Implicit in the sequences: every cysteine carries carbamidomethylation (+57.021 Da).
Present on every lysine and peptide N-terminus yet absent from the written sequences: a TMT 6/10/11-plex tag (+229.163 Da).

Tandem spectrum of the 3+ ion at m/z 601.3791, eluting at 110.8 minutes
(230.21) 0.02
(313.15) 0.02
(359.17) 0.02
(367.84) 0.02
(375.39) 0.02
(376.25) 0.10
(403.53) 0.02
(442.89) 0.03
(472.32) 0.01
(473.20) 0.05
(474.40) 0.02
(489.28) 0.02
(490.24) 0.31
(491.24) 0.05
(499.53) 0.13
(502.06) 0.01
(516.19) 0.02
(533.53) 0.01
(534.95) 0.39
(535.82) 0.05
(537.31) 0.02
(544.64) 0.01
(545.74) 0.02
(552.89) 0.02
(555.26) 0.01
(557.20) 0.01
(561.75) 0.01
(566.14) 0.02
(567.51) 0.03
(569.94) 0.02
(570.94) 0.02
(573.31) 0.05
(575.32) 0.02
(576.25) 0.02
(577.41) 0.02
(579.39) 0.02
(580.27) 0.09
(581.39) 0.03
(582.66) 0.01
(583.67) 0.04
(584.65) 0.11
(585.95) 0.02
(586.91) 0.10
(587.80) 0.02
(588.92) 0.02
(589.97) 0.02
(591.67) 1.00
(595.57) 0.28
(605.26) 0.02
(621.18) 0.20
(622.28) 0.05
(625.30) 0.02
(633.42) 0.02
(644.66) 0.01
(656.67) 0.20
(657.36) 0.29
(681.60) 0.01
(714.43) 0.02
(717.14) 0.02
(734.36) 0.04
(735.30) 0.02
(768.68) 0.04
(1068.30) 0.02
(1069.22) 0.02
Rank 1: LVLSELLAIMNK
Posterior probability: 0.99
Mods: only the fixed ones
Elemental formula: C77[13C]8H150N16[15N]2O21S
Error: +0.1 ppm
Explained intensity: 68%
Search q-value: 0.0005
From protein: Integrator complex subunit 2 (Ints2, Q80UK8)
Protein's organism: Mus musculus
Peak identities:
mz,ion
591.67,b9 2+
534.95,b8 2+
490.24,y2
657.36,b10 2+
595.57,p-H2O 3+
621.18,y3
499.53,b7 2+
376.25,y1
473.20,y2-NH3
491.24,y2 iso1
622.28,y3 iso1
734.36,y4
442.89,b6 2+
735.30,y4 iso1
537.31,b3-H2O

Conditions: Sample organism: Mus musculus. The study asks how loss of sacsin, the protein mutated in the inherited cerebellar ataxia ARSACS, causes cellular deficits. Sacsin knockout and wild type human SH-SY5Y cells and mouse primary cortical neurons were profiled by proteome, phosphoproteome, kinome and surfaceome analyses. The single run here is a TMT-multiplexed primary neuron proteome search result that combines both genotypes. Lysates acetone precipitated, reduced, alkylated, trypsin digested, TMT labelled and mixed, high pH reversed-phase fractionated into 24 concatenated fractions; nanoLC C18 on Orbitrap Fusion Lumos in SPS-MS3 mode. Protease for the digest: trypsin. Fragmentation technique: CID. MS2 resolution: low (0.5 m/z tolerance).